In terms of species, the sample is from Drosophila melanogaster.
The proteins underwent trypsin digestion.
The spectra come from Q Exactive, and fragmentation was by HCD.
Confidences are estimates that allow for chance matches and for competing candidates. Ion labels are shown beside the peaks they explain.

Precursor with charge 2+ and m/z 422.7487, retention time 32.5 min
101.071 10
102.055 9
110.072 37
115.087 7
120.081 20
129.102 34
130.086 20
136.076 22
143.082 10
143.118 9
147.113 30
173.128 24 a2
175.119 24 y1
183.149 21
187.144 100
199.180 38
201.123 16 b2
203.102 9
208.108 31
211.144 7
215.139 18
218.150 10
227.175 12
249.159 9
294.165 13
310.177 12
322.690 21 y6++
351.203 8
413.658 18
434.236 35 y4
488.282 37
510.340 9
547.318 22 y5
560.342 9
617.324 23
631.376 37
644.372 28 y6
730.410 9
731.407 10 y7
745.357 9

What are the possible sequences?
{"ISPLSATR": "99%"}

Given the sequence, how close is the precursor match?
Theory gives m/z 422.7480; the error is then +1.7 ppm.

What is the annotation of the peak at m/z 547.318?
m/z: 547.318 | Ion: y5 | Description: the last 5 residues (LSATR), charge 1+

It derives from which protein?
Tripeptidyl-peptidase 2 (TppII, Q9V6K1), residues 918 to 925.